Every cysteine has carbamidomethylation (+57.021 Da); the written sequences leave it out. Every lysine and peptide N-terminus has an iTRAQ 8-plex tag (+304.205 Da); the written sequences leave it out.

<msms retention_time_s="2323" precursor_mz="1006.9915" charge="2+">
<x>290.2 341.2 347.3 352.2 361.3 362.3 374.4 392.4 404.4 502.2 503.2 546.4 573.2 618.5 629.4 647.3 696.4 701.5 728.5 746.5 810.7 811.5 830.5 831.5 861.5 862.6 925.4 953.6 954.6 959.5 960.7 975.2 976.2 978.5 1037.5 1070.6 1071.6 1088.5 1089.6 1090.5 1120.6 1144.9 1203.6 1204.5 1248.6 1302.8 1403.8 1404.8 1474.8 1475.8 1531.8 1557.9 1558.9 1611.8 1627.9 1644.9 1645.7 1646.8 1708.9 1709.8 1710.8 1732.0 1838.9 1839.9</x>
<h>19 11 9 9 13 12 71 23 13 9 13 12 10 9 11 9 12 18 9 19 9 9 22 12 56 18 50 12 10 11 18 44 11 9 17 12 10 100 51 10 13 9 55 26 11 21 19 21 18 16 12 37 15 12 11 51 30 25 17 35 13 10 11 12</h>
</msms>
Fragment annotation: 290.2 -> y2, 392.4 -> b1, 701.5 -> y6, 810.7 -> b5, 811.5 -> y14^2, 830.5 -> y7, 831.5 -> y7+i, 925.4 -> b6, 959.5 -> y8, 1070.6 -> y9-H2O, 1088.5 -> y9, 1089.6 -> y9+i, 1203.6 -> y10, 1204.5 -> y10+i, 1302.8 -> y11, 1403.8 -> y12, 1404.8 -> y12+i, 1474.8 -> y13, 1475.8 -> y13+i, 1838.9 -> b14, 1839.9 -> b14+i
Possible peptides:
* SM(ox)ATVDEEEQAVLDR | high, 99%
Formula: C75[13C]7H137N22[15N]O33S
Calculated mass: 2011.9675 Da
Precursor error: +0.5 ppm
Share of listed intensity explained: 41%
Cleavages seen: 11 of 14
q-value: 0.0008
Observed mass: 2011.968 Da
Residues whose order the peaks leave open: Q10-L13

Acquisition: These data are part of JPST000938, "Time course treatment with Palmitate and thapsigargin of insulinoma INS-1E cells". Origin (species): Rattus rattus. Experimental condition: material: INS-1E insulinoma cells; strain: INS-1E. Proteolysis was carried out with trypsin. The peptide ions were fragmented by CID; the mass spectrometer was LTQ Orbitrap Velos. Fragment m/z values are accurate only to about 0.5.